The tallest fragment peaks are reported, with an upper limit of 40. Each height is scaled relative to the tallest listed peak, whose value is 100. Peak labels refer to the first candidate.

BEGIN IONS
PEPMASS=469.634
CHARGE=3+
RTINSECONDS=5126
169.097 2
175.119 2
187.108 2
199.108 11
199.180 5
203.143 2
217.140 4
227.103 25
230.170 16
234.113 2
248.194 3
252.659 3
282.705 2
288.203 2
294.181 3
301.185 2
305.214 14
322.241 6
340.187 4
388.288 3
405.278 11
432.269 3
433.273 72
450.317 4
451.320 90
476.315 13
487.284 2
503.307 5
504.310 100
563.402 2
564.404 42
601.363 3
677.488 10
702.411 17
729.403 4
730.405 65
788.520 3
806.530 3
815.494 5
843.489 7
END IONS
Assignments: 451.32 -> y1 +K[TMTpro]; 564.40 -> y2 +L; 282.71 -> y2^2; 677.49 -> y3 +L; 806.53 -> y4 +E; 433.27 -> b1 +[TMTpro]-Q; 504.31 -> b2 +A; 601.36 -> b3 +P; 730.41 -> b4 +E; 843.49 -> b5 +L; 788.52 -> y4-18; 487.28 -> b2-17; 405.28 -> a1; 476.32 -> a2; 702.41 -> a4; 815.49 -> a5; 169.10 -> internal AP; 199.11 -> internal PE-28; 227.10 -> internal PE; 340.19 -> internal PEL; 305.21 -> intact tag
Putative peptide: [TMTpro]-QAPELLK[TMTpro], firm
Modifications: a TMTpro tag on the N-terminus and a TMTpro tag on K7; Elemental formula: C52[13C]14H113N11[15N]4O17; Calculated monoisotopic mass: 1405.8790 Da; Share of listed intensity explained: 87%; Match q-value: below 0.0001; Protein: Olfactomedin-like protein 2A (OLFML2A, Q68BL7); Taxon: Homo sapiens; Neutral mass: 1405.880 Da

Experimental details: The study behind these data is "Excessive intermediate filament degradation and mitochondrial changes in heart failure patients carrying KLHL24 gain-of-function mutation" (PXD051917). Species: Homo sapiens. Cleavage enzyme: trypsin. Fragmentation was carried out by HCD, with Orbitrap Exploris 480 as the instrument.